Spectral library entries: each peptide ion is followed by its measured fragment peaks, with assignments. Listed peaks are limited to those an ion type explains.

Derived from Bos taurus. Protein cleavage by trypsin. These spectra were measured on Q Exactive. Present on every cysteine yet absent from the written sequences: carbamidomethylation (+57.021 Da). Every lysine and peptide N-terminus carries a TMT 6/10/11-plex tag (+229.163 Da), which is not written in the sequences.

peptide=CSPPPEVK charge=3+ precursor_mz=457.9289
<pre>
102.055[2] "imm E"
133.043[1] "imm C(cam)"
195.113[2] "PP internal"
199.109[3] "PE-CO internal"
227.103[5] "PE internal"
230.170[39] "intact tag"
324.155[2] "PPE internal"
351.224[2] "y4^2+"
362.205[5] "a1"
376.276[31] "y1"
390.200[22] "b1"
399.750[3] "y5^2+"
449.238[16] "a2"
475.344[25] "y2"
477.233[100] "b2"
586.376[4] "y3-H2O"
604.387[12] "y3"
701.439[36] "y4"
798.492[3] "y5"
897.437[2] "b6"
</pre>
Certainty: confident, 99%

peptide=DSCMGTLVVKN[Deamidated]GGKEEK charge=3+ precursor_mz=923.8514
<pre>
230.171[100] "intact tag"
345.198[16] "b1"
376.276[23] "y1"
432.233[4] "b2"
505.321[13] "y2"
553.336[58] "y6^2+"
564.272[6] "a3"
592.260[11] "b3"
610.855[12] "y7^2+"
723.303[6] "b4"
775.429[20] "b10^2+"
789.470[7] "y8^2+"
832.942[71] "b11^2+"
839.019[5] "y9^2+"
853.373[5] "a6"
881.374[13] "b6"
917.853[14] "precursor-H2O^3+"
976.447[4] "b7-H2O"
994.457[13] "b7"
1093.522[16] "b8"
1105.666[62] "y6"
1192.595[8] "b9"
1197.645[4] "b16^2+"
1213.183[6] "y16^2+"
1220.694[21] "y7"
1549.836[4] "b10"
1664.879[16] "b11"
</pre>
Certainty: confident, 99%

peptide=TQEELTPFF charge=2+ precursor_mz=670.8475
<pre>
101.071[3] "imm Q"
102.055[13] "imm E"
120.081[91] "imm F"
166.086[9] "y1"
171.112[4] "TP-CO internal"
197.128[5] "LT-H2O internal"
199.106[4] "TP internal"
215.138[3] "LT internal"
217.133[100] "PF-CO internal"
230.169[42] "intact tag"
245.128[44] "PF internal"
303.222[5] "a1"
313.154[29] "y2"
331.217[15] "b1"
410.206[20] "y3"
459.275[23] "b2"
560.322[10] "a3"
588.317[31] "b3"
689.363[17] "a4"
699.350[3] "b4-H2O"
717.359[75] "b4"
802.448[13] "a5"
830.443[42] "b5"
903.496[11] "a6"
913.478[20] "b6-H2O"
931.489[30] "b6"
</pre>
Certainty: confident, 99%

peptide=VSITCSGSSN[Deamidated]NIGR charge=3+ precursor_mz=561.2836
<pre>
117.066[8] "SG-CO internal"
133.043[76] "imm C(cam)"
145.061[11] "SG internal"
158.092[13] "y1-NH3"
171.113[26] "IG internal"
175.119[35] "y1"
215.114[9] "y2-NH3"
230.078[11] "N[Deamidated]N internal"
230.170[83] "intact tag"
232.140[26] "y2"
301.243[15] "a1"
317.109[7] "SN[Deamidated]N internal"
329.238[32] "b1"
345.224[16] "y3"
398.260[11] "b2-H2O"
416.270[100] "b2"
442.240[11] "y4-NH3"
459.267[81] "y4"
501.360[24] "a3"
511.343[11] "b3-H2O"
529.354[85] "b3"
557.267[7] "y5-NH3"
574.293[39] "y5"
612.391[40] "b4-H2O"
630.402[46] "b4"
661.324[36] "y6"
748.357[22] "y7"
762.441[9] "a5"
790.433[11] "b5"
805.376[28] "y8"
874.400[10] "y9-H2O"
892.410[23] "y9"
</pre>
Certainty: confident, 98%

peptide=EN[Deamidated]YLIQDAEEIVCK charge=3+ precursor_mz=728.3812
<pre>
101.071[16] "imm Q"
102.055[19] "imm E"
133.043[8] "imm C(cam)"
136.075[50] "imm Y"
159.076[11] "DA-CO internal"
173.092[6] "AE-CO internal"
187.071[11] "DA internal"
201.086[15] "AE internal"
215.138[10] "EI-CO internal"
230.169[83] "intact tag"
241.081[10] "EE-H2O internal"
242.150[9] "IQ internal"
243.132[6] "EI internal"
244.092[40] "QD internal"
259.091[18] "EE internal"
268.655[5] "y2^2+"
315.129[10] "QDA internal"
316.111[7] "DAE internal"
330.127[5] "AEE internal"
357.176[16] "IQD internal"
359.211[5] "b1"
376.275[67] "y1"
474.240[32] "b2"
536.305[100] "y2"
635.372[74] "y3"
637.296[39] "b3"
722.388[13] "a4"
748.457[21] "y4"
750.383[95] "b4"
835.478[5] "a5"
863.469[69] "b5"
877.500[12] "y5"
991.524[16] "b6"
1006.547[7] "y6"
1106.553[22] "b7"
1177.590[10] "b8"
1306.628[5] "b9"
1435.679[10] "b10"
</pre>
Certainty: confident, 99%